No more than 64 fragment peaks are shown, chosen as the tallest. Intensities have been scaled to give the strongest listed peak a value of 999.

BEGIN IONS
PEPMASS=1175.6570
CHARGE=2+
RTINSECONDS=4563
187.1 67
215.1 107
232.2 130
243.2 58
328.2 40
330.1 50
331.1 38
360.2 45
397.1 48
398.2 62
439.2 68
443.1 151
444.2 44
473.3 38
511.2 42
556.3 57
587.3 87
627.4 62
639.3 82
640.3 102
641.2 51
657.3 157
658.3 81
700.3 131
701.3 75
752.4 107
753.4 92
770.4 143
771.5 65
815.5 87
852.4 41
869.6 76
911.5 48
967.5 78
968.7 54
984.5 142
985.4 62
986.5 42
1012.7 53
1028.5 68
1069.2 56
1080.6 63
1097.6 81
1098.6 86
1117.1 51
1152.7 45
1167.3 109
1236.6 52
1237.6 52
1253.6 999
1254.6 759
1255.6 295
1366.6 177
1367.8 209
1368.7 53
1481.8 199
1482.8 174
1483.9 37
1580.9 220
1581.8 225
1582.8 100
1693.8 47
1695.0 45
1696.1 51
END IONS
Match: TILSNQIVDIPQNVDINLKGR [high]
Modified residues: none; Monoisotopic mass: 2349.3016 Da; Explained intensity: 74%; Bonds covered: 15 of 20; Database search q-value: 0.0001; Neutral mass: 2349.299 Da
Fragment ions: 1253.6 y_11+; 1254.6 y_11+ 13C; 1581.8 y_14+ 13C; 1580.9 y_14+; 1481.8 y_13+; 1366.6 y_12+; 1482.8 y_13+ 13C; 657.3 b_6+; 770.4 b_7+; 984.5 b_9+; 700.3 y_6+; 232.2 y_2+; 752.4 b_7-H2O+; 215.1 b_2+; 640.3 b_6-NH3+; 587.3 y_5+; 815.5 y_7+; 639.3 b_6-H2O+; 658.3 b_6+ 13C; 1097.6 b_10+; 967.5 b_9-NH3+; 869.6 b_8+; 701.3 y_6+ 13C; 1028.5 y_9+; 187.1 a_2+; 771.5 b_7+ 13C; 1080.6 b_10-NH3+; 398.2 b_4-NH3+; 985.4 b_9+ 13C; 627.4 y_11++; 1236.6 y_11-NH3+; 641.2 b_6-NH3+ 13C; 397.1 b_4-H2O+; 911.5 y_16++; 1693.8 y_15+; 360.2 y_3+; 1695.0 y_15+ 13C; 511.2 b_5-H2O+; 852.4 b_8-NH3+; 328.2 b_3+; 473.3 y_4+

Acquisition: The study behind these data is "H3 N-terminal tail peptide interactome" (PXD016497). Origin (species): Xenopus laevis. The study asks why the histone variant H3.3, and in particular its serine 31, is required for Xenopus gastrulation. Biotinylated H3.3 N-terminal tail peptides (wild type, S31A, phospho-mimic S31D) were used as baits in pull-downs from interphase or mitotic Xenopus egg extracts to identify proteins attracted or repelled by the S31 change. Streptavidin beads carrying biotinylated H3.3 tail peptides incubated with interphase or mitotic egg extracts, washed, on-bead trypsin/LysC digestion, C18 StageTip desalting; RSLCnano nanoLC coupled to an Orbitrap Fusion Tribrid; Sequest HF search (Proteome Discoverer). Conditions of this sample: material: egg extract; extract: biotinylated H3.3 N-terminal tail peptide pull-down, streptavidin beads. Cleavage enzyme: trypsin. The fragmentation method was HCD. Low-resolution MS/MS; allow 0.5 m/z on fragment masses.